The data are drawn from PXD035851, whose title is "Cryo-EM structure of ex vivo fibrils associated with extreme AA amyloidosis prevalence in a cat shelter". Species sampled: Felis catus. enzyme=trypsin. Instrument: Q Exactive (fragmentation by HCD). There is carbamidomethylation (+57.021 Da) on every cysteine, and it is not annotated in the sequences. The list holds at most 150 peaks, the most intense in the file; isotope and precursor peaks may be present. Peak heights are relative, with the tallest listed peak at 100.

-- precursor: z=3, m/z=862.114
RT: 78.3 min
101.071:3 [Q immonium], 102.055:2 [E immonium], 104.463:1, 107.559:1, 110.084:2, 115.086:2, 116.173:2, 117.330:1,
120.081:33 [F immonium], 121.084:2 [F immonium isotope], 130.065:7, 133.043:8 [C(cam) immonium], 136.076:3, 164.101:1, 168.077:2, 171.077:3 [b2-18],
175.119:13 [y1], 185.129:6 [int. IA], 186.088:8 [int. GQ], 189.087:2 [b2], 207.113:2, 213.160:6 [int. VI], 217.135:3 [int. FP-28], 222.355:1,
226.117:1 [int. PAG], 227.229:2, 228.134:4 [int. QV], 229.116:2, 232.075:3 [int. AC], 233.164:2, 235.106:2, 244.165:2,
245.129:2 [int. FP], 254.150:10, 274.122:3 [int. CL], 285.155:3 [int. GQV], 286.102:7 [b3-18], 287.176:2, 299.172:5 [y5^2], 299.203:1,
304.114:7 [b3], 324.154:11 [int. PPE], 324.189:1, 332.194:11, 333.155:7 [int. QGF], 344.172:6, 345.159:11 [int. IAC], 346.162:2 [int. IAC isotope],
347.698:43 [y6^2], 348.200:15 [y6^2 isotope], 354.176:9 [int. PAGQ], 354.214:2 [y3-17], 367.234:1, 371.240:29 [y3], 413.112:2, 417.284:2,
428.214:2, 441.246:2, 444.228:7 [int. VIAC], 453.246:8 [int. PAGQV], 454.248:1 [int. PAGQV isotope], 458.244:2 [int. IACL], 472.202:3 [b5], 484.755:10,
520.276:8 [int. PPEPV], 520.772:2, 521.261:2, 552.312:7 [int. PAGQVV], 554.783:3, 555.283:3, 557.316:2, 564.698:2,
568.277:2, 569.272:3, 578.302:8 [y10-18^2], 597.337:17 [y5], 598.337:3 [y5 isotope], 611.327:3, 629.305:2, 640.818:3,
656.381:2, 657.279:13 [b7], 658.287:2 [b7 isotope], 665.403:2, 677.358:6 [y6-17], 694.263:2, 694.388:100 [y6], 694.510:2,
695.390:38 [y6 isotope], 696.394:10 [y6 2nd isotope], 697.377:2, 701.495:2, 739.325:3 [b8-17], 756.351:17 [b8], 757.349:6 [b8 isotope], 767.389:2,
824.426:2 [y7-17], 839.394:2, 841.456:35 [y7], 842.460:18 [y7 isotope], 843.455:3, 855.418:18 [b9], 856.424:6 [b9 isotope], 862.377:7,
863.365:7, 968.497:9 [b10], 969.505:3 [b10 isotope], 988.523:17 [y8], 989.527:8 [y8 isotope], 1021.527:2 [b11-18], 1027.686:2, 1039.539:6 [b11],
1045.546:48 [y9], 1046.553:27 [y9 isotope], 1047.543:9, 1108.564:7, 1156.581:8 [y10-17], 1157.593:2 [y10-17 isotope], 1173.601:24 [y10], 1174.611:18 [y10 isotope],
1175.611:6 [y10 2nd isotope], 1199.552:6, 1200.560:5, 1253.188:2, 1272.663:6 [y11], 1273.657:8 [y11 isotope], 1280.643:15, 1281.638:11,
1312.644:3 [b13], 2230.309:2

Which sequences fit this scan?
  TSDPAGQVVIACLVQGFFPPEPVR	99%

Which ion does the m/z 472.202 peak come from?
m/z 472.202 corresponds to b5, i.e. the first 5 residues (TSDPA), charge 1+.

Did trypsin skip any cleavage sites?
It has none.